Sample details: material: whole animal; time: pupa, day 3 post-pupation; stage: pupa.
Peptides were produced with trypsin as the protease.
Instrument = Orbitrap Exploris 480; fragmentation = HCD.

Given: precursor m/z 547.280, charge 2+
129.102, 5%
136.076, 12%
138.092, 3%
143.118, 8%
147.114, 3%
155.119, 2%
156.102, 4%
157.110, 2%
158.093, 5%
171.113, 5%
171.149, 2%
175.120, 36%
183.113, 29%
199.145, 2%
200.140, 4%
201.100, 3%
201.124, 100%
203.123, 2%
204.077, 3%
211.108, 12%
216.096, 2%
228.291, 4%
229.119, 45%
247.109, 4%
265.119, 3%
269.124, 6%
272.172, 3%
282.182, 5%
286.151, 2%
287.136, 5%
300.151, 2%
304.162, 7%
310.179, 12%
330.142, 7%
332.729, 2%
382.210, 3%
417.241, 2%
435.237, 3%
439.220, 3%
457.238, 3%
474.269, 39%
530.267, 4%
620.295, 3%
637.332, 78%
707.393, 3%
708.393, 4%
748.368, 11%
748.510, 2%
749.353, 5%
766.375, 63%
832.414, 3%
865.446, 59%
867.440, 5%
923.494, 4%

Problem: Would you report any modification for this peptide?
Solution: No, none.

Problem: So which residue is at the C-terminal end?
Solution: It is arginine (R).

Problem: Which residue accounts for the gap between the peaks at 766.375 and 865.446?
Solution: Difference 99.071, in line with valine (V) (residue mass 99.068).

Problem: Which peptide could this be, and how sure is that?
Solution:
1. EVVEYGLER, 0.99

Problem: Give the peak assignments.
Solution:
136.08,Y immonium
143.12,int. GL-28
157.11,y1-18
158.09,y1-17
171.11,int. GL
171.15,int. VV-28
175.12,y1
199.15,int. VV
201.12,a2
211.11,b2-18
229.12,b2
286.15,y2-18
287.14,y2-17
304.16,y2
310.18,b3-18
439.22,b4-18
474.27,y4
620.30,b5
637.33,y5
748.37,y6-18
749.35,y6-17
766.38,y6
865.45,y7

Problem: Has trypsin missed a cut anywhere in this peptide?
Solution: The peptide contains none.

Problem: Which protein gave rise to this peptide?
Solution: Chitooligosaccharidolytic beta-N-acetylglucosaminidase (P49010), residues 284 to 292.

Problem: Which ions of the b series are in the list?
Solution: b2 and b5.